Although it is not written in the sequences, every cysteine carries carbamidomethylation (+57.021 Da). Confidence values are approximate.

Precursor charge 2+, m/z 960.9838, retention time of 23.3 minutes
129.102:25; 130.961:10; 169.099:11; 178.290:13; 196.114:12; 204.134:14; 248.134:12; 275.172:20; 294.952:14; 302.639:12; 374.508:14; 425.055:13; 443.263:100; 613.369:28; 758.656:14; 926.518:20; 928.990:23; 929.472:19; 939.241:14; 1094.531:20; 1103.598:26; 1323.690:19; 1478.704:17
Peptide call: SKAECEILM[Oxidation]MVGLPAAGK (confidence 50%); alternatively SKAECEILMM[Oxidation]VGLPAAGK (confidence 40%)
Too few site-determining ions to place the modification firmly.
Species: Homo sapiens
Neutral mass: 1919.953 Da
Peak labels (top candidate): y2+ 204.13, y3+ 275.17, y5+ 443.26, y7+ 613.37, y11+ 1103.60, b13+ 1478.70, y1-H2O+ 129.10, y10-CH4SO+ 926.52, prec-CH4SO++ 928.99, internal PA 169.10

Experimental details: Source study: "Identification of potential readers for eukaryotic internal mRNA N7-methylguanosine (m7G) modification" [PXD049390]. The sample was sourced from Homo sapiens. Experimental condition: strain: HepG2; material: cell lysate; extract: biotinylated RNA probe streptavidin pull-down; fraction: gel band 03. The peptides come from proteins digested with trypsin. Acquisition was done on Orbitrap Fusion Lumos.